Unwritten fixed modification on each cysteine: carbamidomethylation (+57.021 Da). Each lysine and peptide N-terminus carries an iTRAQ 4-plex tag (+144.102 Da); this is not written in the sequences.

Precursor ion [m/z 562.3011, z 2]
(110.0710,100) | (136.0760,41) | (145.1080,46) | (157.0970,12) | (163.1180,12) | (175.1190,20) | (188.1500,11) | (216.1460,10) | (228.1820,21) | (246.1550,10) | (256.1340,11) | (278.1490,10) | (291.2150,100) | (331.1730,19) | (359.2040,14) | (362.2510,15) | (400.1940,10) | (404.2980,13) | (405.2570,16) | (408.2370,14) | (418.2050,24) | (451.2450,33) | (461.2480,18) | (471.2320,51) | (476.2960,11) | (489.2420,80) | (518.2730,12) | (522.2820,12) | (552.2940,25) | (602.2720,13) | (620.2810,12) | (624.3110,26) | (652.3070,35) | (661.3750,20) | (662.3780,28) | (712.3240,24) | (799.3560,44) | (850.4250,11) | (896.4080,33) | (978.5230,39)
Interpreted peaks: y1+ = 291.2150, y2+ = 362.2510, y3+ = 522.2820, intact tag = 145.1080
Potential peptides:
* DTIQCAK [low, 50%]
* DTQICAK [very low, 15%]
* AGRENCK selected as M+1 [very low, 10%]
Neutral mass: 1122.588 Da

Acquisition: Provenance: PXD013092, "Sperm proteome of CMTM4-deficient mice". The material is from Mus musculus. Experimental condition: material: sperm; itraq mix: Cmtm4 knockout and wild type. Protein cleavage by trypsin. Which instrument? Q Exactive.